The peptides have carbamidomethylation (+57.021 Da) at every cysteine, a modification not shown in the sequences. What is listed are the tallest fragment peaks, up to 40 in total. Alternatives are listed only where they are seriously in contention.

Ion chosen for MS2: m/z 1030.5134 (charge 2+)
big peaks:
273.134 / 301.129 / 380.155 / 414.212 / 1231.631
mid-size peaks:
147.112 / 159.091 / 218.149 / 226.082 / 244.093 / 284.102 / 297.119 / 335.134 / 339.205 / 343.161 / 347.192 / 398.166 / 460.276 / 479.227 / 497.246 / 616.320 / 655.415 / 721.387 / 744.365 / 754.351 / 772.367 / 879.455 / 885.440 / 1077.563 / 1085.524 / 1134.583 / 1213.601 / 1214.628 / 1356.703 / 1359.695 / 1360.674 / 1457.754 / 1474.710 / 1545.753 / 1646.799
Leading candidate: NWLTADGAPGPTGTGGFIAEK, very strong, 99%
Mods: none
Molecular formula: C92H138N24O30
Backbone bonds with an ion: 13 of 20
Taxon: Escherichia coli
Observed mass: 2059.012 Da
Order taken from the database: N1-W2, G7-A8, P11-T12, G13-T14, G15-F17, A19-E20
What each peak is: y1 147.11; y3 347.19; y4 460.28; y7 721.39; y9 879.46; y11 1077.56; y12 1134.58; y13 1231.63; y13 2+ 616.32; y15 1359.70; y16 1474.71; y17 1545.75; y18 1646.80; b2 301.13; b3 414.21; b2-NH3 284.10; b4-H2O 497.25; a2 273.13; int. ADG 244.09; immonium W 159.09

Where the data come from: Derived from Escherichia coli. Protease used: trypsin. Mass spectrometer: Q Exactive. Fragmentation method: HCD.